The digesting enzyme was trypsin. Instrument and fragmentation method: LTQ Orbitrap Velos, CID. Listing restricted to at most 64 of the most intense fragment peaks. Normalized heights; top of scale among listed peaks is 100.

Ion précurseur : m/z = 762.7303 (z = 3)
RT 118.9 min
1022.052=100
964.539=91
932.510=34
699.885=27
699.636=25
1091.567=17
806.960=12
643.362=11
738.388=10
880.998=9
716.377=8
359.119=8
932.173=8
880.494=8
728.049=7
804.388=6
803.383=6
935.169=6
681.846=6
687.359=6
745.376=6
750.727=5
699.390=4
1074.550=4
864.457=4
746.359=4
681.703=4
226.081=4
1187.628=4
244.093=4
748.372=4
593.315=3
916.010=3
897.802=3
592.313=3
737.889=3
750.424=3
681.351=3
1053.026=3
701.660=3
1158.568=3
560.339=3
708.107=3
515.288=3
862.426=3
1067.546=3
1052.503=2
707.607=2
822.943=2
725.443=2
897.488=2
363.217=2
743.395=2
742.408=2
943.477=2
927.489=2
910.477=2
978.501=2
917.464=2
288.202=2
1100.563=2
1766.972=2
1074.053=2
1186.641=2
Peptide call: NEDPAFIEDLIVAALN[+0.9840]DGLKK (moderate)
Measured neutral mass: 2285.169 Da
Assigned peaks: b2-H2O at 226.081, b2 at 244.093, b3 at 359.119, y5 at 560.339, y18+++ at 643.362, y19+++ at 681.703, y14++ at 750.424, y15++ at 806.960, y16++ at 880.494, y16++ isotope at 880.998, y17++ at 916.010, y18++ at 964.539, y19++ at 1022.052